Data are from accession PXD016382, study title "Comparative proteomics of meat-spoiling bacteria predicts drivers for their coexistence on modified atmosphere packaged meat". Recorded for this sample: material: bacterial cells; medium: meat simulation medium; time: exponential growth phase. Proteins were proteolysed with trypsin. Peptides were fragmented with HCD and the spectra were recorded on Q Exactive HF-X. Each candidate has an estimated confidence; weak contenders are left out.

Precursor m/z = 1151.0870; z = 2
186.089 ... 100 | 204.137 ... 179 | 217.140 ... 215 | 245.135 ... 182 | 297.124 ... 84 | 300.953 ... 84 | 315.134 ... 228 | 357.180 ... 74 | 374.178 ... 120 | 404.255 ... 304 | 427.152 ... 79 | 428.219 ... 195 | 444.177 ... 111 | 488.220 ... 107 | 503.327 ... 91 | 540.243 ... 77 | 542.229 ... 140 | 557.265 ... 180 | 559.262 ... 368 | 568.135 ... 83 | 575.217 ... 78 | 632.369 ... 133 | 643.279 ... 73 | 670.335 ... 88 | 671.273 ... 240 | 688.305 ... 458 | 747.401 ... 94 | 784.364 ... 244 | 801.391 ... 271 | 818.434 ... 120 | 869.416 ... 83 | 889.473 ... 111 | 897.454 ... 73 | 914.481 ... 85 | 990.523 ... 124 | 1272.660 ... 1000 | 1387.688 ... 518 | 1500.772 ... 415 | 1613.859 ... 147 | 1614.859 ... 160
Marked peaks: y2 = 204.137, y4 = 404.255, y5 = 503.327, y6 = 632.369, y7 = 747.401, y8 = 818.434, y9 = 889.473, y10 = 990.523, y13 = 1272.660, y14 = 1387.688, y15 = 1500.772, y16 = 1613.859, b2 = 245.135, b3 = 374.178, b4 = 488.220, b5 = 559.262, b6 = 688.305, b7 = 801.391, b8 = 914.481, b5-NH3 = 542.229, b6-NH3 = 671.273, b7-NH3 = 784.364, b8-NH3 = 897.454, a2 = 217.140, internal NA = 186.089, internal ENA-H2O = 297.124, internal ENA = 315.134, internal IEN = 357.180, internal IENA = 428.219, internal ENAE = 444.177, y16 M+1 = 1614.859
Peptide call: MIENAEIIDPNATAADEVSLGK
How sure: 99%
Mods: none
Formula: C97H161N25O37S
Calculated monoisotopic mass: 2300.1206 Da
Precursor error: +16.9 ppm
Cleavages seen: 16 of 21
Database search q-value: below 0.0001
Residues whose order the peaks leave open: M1-I2, P10-A12, S19-L20, G21-K22